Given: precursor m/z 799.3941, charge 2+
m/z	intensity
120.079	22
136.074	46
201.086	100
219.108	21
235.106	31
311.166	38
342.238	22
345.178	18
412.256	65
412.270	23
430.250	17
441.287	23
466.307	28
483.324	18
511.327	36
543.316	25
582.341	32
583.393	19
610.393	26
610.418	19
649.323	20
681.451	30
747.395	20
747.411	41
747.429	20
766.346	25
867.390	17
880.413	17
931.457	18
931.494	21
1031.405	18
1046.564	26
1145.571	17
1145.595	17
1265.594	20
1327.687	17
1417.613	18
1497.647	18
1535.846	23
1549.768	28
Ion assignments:
649.323  y6
543.316  b5
747.411  b7
1145.595  b11
201.086  y2-H2O
311.166  b3-H2O
931.457  b9-H2O
120.079  imm F
136.074  imm Y
Possible sequences:
1. VTQLTGFSDPVYAEA (prob. 0.90)
Molecular formula: C72H108N16O25
Intensity explained: 31%
Cleavages seen: 4 of 14
Protein match: Coatomer subunit beta (COPB1, P53618)
Residues: 716-730
Order not fixed by the main ion series: V1-T5, G6-F7, S8-D9, P10-V11, Y12-A15

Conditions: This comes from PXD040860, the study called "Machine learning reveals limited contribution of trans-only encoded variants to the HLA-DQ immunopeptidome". The analysed material came from Homo sapiens. HLA-DQ-bound peptides were purified with an HLA-DQ-specific antibody from 16 HLA-homozygous B lymphoblastoid cell lines covering 14 frequent HLA-DQ molecules. The data were used to train and evaluate a peptide presentation predictor and to test whether trans-only HLA-DQ alpha/beta variants contribute to the HLA-DQ immunopeptidome. Each cell line's eluate was fractionated by reversed-phase HPLC, and each fraction was run separately. Recorded for this sample: run type: fraction series; strain: IHW09004; material: HLA-homozygous B lymphoblastoid cells; medium: RPMI with 15% fetal bovine serum and sodium pyruvate; extract: HLA-DQ-bound peptides (SPVL3 antibody affinity eluate); fraction: RP-HPLC fraction 22. Protease digestion: not performed. Source instrument: TripleTOF 5600.